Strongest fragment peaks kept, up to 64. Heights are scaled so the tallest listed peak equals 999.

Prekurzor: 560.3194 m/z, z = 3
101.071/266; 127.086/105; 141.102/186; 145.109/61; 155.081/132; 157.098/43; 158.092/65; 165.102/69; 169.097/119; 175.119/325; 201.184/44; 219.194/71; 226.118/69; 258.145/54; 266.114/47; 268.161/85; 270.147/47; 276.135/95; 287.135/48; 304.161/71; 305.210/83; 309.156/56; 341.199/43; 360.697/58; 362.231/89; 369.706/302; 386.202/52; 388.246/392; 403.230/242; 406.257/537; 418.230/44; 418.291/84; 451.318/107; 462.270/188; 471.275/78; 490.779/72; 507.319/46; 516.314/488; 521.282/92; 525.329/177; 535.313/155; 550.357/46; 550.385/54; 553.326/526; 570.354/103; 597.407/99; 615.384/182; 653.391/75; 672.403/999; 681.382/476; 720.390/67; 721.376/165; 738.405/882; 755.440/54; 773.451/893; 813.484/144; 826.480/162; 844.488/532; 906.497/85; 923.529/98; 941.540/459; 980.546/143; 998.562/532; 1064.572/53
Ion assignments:
672.403 → y6
773.451 → y7
738.405 → b4
406.257 → b1
844.488 → y8
998.562 → y10
553.326 → b2
516.314 → y4
681.382 → b3
941.540 → y9
175.119 → y1
101.071 → imm Q
403.230 → y3
462.270 → y9-H2O^2
141.102 → int. PA-CO
615.384 → y5
525.329 → a2
721.376 → b4-NH3
826.480 → y8-H2O
535.313 → b2-H2O
980.546 → y10-H2O
155.081 → int. GP
169.097 → int. PA
127.086 → int. GP-CO
923.529 → y9-H2O
276.135 → int. FQ
906.497 → b6
305.210 → whole tag
471.275 → y9^2
653.391 → a3
490.779 → y10-H2O^2
304.161 → y2
226.118 → int. GPA
158.092 → y1-NH3
755.440 → y7-H2O
258.145 → int. TGV
1064.572 → b8
386.202 → y3-NH3
287.135 → y2-NH3
270.147 → int. PAT
157.098 → int. GV
Candidates:
#1 [+304.2054]-TFQGPATGVIVER - almost certain, 99%
Modifications: an iTRAQ 8-plex tag on the N-terminus
Formula: C68[13C]7H123N20[15N]O22
Theoretical neutral mass: 1677.9357 Da
Mass error: +0.4 ppm
Share of listed intensity explained: 82%
Bonds covered: 12 of 12
Organism: Phaeodactylum tricornutum
Measured neutral mass: 1677.936 Da
Stretches of unproven order: none

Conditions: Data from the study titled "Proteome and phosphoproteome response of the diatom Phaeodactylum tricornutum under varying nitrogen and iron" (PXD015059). The analysed material came from Phaeodactylum tricornutum. Cleavage enzyme: trypsin. The peptides were measured on LTQ Orbitrap Velos.